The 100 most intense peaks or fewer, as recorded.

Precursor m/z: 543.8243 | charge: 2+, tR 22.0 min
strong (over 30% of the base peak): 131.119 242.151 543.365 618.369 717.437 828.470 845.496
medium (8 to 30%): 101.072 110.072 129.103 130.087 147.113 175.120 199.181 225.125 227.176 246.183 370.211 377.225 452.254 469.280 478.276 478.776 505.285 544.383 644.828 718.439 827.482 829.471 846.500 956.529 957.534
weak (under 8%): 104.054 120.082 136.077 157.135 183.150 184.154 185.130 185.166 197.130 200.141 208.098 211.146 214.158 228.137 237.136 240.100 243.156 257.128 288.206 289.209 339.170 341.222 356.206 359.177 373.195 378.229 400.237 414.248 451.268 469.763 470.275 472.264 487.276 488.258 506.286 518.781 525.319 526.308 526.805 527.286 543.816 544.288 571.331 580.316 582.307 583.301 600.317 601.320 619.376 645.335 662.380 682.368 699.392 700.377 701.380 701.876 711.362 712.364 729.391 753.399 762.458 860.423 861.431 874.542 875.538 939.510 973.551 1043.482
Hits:
1) LQQVLQMVK (0.99)
PTMs: none | Monoisotopic mass: 1085.6267 Da | Precursor error: +6.8 ppm | Bond coverage: 8 of 8 | Neutral mass: 1085.634 Da
Ions assigned:
Imm-Q 101.072
Imm-M 104.054
y1-H2O+ 129.103
y1-NH3+ 130.087
y1+ 147.113
int. QV-CO 200.141
a2+ 214.158
b2-NH3+ 225.125
int. QV 228.137
b2+ 242.151
b2+ 13C 243.156
y2+ 246.183
int. QQ 257.128
int. QVL 341.222
int. QMV 359.177
b3+ 370.211
int. LQM 373.195
y3+ 377.225
y3+ 13C 378.229
b4-H2O+ 451.268
b4-NH3+ 452.254
b4+ 469.280
int. VLQM 472.264
y4-H2O+ 487.276
y4-NH3+ 488.258
y4+ 505.285
y4+ 13C 506.286
y5+ 618.369
y5+ 13C 619.376
y6+ 717.437
y6+ 13C 718.439
y7-NH3+ 828.470
y7-NH3+ 13C 829.471
y7+ 845.496
y7+ 13C 846.500
y8-NH3+ 956.529
y8-NH3+ 13C 957.534
y8+ 973.551

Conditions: Sample source (organism): Acididesulfobacillus acetoxydans. Experimental condition: strain: DSM 29876; material: cells; medium: anoxic basal medium with glycerol and yeast extract; time: mid-exponential phase; treatment: nitrate as electron acceptor (20 mM nitrate). The digesting enzyme was trypsin. Peptides were fragmented with HCD and the spectra were recorded on Orbitrap Exploris 480.